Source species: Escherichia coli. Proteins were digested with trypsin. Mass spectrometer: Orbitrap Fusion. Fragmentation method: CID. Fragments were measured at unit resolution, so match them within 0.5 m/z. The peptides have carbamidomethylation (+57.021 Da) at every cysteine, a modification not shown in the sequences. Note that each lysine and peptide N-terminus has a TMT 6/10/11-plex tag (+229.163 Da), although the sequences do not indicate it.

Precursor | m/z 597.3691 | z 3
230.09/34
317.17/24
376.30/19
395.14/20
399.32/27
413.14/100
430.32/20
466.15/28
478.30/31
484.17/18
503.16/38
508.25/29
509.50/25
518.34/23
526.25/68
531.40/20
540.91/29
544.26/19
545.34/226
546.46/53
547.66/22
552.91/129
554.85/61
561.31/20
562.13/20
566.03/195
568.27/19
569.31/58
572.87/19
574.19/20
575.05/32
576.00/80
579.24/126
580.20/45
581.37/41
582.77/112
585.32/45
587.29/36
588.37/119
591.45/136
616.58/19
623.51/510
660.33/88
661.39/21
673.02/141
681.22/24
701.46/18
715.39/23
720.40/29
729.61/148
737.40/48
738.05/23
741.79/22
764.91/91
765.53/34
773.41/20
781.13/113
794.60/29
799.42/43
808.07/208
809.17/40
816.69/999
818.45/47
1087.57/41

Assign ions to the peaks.
317.17 (b1), 509.50 (y7^2+), 545.34 (y5), 546.46 (y5 13C), 566.03 (y8^2+ or b6^2+), 591.45 (precursor-H2O^3+), 623.51 (b7^2+), 660.33 (y6 or b4), 673.02 (b8^2+), 729.61 (b9^2+), 737.40 (y11^2+), 764.91 (b10^2+)

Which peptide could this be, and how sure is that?
SLTEIKDVLASR
Est. probability: 0.99